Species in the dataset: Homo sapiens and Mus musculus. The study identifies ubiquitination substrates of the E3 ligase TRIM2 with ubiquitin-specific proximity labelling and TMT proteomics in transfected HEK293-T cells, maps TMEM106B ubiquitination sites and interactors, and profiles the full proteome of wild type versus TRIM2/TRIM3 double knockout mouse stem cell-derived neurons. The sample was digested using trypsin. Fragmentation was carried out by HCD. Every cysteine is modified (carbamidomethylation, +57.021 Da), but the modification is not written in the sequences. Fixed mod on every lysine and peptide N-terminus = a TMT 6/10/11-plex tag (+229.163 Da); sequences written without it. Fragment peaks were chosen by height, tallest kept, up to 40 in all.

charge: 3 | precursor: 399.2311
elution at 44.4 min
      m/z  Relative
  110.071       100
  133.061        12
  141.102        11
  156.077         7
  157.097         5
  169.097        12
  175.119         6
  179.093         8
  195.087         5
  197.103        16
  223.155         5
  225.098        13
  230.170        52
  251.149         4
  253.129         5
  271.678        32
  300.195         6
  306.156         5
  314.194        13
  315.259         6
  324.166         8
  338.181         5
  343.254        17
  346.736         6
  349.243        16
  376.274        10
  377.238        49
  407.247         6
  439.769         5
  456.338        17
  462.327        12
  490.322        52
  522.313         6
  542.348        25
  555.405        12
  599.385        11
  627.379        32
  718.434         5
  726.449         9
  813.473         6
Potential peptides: {"FIHVSHLN": "98%"}
Elemental formula: C53[13C]4H87N14[15N]O13 | Calculated mass: 1194.6712 Da | Share of listed intensity explained: 67% | Bonds covered: 6 of 7 | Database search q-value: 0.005 | Precursor neutral mass: 1194.671 Da | Specificity: one end was not made by the enzyme
Explained peaks: 110.071 is imm. H | 133.061 is y1 | 197.103 is int SH-CO | 223.155 is int IH-CO | 225.098 is int SH | 230.170 is tag ion | 251.149 is int IH | 306.156 is int HVS-H2O | 314.194 is b3++ | 324.166 is int HVS | 338.181 is int SHL | 349.243 is a1 | 377.238 is b1 | 407.247 is b5++ | 462.327 is a2 | 490.322 is b2 | 599.385 is a3 | 627.379 is b3 | 726.449 is b4 | 813.473 is b5